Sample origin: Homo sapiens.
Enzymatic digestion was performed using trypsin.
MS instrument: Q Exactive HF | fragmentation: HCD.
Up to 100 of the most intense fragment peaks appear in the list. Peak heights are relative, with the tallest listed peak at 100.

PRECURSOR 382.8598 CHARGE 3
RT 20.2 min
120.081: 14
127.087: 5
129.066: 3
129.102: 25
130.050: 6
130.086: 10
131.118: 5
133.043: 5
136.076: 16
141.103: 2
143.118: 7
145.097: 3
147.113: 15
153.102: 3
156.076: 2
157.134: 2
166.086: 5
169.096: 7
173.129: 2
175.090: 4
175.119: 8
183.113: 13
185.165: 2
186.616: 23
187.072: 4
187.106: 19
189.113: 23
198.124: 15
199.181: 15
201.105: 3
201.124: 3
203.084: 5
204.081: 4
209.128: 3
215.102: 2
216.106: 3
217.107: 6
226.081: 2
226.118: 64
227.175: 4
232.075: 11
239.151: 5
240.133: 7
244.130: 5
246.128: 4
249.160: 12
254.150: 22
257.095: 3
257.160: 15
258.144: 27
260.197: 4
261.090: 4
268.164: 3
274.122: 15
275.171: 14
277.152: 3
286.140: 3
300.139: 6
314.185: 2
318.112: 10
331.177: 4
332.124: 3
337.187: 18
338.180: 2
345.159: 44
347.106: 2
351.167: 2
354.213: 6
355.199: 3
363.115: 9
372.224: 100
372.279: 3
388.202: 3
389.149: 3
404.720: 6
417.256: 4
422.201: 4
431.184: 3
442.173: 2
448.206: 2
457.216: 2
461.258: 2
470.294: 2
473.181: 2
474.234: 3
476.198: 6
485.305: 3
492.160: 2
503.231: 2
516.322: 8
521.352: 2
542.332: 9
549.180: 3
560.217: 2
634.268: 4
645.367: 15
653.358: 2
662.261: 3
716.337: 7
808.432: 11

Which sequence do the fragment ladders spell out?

The precursor appears at m/z 382.8598 with charge 3+; its neutral mass is 1145.558 Da.

y series, C-terminal residue first, counted from water plus a proton (19.018):
y1 147.113: +128.095 = K
y2 275.171: +128.058 = Q
y3 372.224: +97.053 = P
y4 485.305: +113.081 = L/I
y5 542.332: +57.027 = G
From the final y ion to the full peptide (MH+): 604.23 = an unresolved gap

Here is the b series, read from the N-terminus and starting from a proton (1.007):
b2 274.122: +273.115 = a gap, perhaps C(+57.02) + L/I, or S + W
b3 345.159: +71.037 = A
b4 476.198: +131.039 = M
b? 662.261: +186.063 = a gap, perhaps W, or A + D, or E + G

Between the cleavages of b 476.198 and y 542.332, by the precursor mass: 129.04 = E

Sequence with mass gaps: [273.115 Da]AMEGLPQK. L = Leu or Ile.

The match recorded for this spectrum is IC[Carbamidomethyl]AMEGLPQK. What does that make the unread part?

273.115: IC[Carbamidomethyl], 273.115 by calculation
Peptide mass: 1145.557 Da (calculated).

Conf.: 0.99
Explained peaks: y1 147.113, y2 275.171, y3 372.224, y3^2 186.616, y4 485.305, y5 542.332, b2 274.122, b3 345.159, b4 476.198, b6 662.261, y1-H2O 129.102, y1-NH3 130.086, y2-H2O 257.160, y2-NH3 258.144, y3-H2O 354.213, y3-NH3 355.199, y6-H2O 653.358, a2 246.128, a4 448.206, a6 634.268, int(GLP) 268.164, int(MEG) 318.112, int(AME) 332.124, int(C[Carbamidomethyl]AM) 363.115, int(AMEG) 389.149, int(C[Carbamidomethyl]AME) 492.160, Imm-C(cam) 133.043